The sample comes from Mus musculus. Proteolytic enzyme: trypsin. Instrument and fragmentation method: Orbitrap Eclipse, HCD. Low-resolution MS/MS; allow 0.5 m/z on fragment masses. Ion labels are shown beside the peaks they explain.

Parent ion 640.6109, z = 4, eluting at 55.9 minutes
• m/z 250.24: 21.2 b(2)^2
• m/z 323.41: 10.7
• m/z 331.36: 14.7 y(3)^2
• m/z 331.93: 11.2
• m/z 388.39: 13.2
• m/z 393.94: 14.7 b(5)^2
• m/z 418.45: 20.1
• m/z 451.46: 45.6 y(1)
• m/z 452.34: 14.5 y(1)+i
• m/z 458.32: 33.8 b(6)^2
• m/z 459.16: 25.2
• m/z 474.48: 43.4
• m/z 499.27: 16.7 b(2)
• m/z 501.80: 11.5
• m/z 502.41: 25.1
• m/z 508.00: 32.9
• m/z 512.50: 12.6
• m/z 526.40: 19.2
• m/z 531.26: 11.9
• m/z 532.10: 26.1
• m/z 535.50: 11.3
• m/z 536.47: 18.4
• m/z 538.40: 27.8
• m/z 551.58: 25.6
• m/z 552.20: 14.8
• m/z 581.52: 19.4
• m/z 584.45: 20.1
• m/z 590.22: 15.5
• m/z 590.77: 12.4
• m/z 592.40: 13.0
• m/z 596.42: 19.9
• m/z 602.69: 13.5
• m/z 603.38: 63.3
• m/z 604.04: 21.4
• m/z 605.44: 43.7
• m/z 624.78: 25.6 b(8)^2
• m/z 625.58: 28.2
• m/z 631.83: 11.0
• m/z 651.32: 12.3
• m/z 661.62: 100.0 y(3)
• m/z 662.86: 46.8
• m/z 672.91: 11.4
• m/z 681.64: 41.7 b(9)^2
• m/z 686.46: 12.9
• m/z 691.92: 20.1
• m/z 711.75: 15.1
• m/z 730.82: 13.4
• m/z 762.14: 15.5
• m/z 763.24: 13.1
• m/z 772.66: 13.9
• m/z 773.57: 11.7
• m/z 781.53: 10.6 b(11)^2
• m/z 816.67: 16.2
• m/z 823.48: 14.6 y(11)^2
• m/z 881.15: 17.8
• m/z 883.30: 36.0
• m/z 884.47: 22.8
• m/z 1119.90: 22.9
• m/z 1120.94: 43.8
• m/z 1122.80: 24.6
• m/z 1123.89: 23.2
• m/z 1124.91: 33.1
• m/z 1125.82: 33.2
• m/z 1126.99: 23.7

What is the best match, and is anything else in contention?
[+304.2071]-GHATDEWFLLSSHIPLK[+304.2071]
Chance of being right: 98%